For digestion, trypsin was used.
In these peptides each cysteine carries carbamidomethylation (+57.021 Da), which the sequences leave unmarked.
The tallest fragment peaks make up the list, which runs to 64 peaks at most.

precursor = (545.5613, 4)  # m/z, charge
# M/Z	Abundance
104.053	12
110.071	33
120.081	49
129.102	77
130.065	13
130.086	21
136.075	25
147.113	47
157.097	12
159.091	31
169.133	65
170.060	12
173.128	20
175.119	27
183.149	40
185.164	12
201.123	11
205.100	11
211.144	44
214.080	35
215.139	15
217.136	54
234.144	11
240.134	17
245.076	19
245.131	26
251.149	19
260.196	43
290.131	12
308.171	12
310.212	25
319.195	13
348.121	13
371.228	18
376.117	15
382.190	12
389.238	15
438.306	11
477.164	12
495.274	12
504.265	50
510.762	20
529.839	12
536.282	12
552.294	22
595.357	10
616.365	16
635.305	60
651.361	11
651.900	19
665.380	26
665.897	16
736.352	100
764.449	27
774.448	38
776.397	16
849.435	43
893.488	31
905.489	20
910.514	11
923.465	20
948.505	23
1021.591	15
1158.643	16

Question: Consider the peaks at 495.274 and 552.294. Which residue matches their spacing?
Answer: The gap comes to 57.020. The residue that fits is glycine (G), residue mass 57.021.

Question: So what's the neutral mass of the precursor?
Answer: 2178.216 Da = 4 × (m/z − 1.00728).

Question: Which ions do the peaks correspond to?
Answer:
m/z 147.113: y_1 +K
m/z 260.196: y_2 +L
m/z 389.238: y_3 +E
m/z 504.265: y_4 +D
m/z 635.305: y_5 +M
m/z 736.352: y_6 +T
m/z 849.435: y_7 +L
m/z 948.505: y_8 +V
m/z 1158.643: y_10 +PI
m/z 245.131: b_2 +LM
m/z 495.274: b_4 +IH
m/z 552.294: b_5 +G
m/z 665.380: b_6 +L
m/z 764.449: b_7 +V
m/z 893.488: b_8 +E
m/z 1021.591: b_9 +K
m/z 616.365: b_11++ +PI
m/z 665.897: b_12++ +V
m/z 129.102: y_1-H2O
m/z 130.086: y_1-NH3
m/z 371.228: y_3-H2O
m/z 217.136: a_2
m/z 183.149: int PI-CO
m/z 211.144: int PI
m/z 215.139: int LT
m/z 245.076: int DE
m/z 251.149: int IH
m/z 308.171: int IHG
m/z 310.212: int PIV
m/z 348.121: int TMD
m/z 376.117: int MDE
m/z 382.190: int MIH
m/z 438.306: int KPIV
m/z 477.164: int TMDE
m/z 104.053: Imm-M
m/z 110.071: Imm-H

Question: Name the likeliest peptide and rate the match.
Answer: LMIHGLVEKPIVLTMDELK, probability 0.99

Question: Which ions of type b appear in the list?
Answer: b2, b4, b5, b6, b7, b8, b9, b11 and b12.

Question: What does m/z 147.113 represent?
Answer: You are looking at y_1 at m/z 147.113, which corresponds to the last residue (K), charge 1+.

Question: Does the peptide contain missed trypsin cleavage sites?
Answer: No missed cleavages.

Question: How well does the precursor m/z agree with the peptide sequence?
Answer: By calculation the m/z is 545.5612, which means an error of +0.2 ppm.